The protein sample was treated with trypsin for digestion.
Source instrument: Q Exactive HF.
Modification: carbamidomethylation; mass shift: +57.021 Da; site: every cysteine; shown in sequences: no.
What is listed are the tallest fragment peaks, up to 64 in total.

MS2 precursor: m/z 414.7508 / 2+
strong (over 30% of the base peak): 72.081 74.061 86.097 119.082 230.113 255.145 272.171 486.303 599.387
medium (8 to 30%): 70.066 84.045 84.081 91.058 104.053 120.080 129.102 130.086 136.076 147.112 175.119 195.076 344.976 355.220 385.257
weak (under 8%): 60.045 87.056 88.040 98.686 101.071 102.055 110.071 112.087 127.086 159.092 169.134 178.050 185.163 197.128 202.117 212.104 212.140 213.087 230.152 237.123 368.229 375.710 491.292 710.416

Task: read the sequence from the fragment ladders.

The precursor m/z of 414.7508 at charge 2+ translates to a neutral mass of 827.487 Da.

y ladder from the C-terminus, baseline water + proton = 19.018:
y1 175.119: +156.101 = R
y2 272.171: +97.052 = P
y3 385.257: +113.086 = L/I
y4 486.303: +101.046 = T
y5 599.387: +113.084 = L/I
Interval from the last y ion to the full peptide (MH+): 229.11 = maybe Q + T; order not shown

From these steps alone: <gap 229.11>LTLPR. L = Leu or Ile.

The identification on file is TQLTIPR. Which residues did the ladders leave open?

229.11: TQ, 229.106 by calculation
Calculated mass 827.487 Da; observed 827.487 Da.

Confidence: 99%
Labelled peaks: imm P at 70.066 | a1 at 74.061 | imm Q-NH3 at 84.045 | imm L/I at 86.097 | imm Q at 101.071 | imm R-NH3 at 112.087 | y1 at 175.119 | a2 at 202.117 | b2-H2O at 212.104 | b2-NH3 at 213.087 | b2 at 230.113 | y2-NH3 at 255.145 | y2 at 272.171 | y6-H2O²⁺ at 355.220 | y3-NH3 at 368.229 | y3 at 385.257 | y4 at 486.303 | y5 at 599.387 | y6-NH3 at 710.416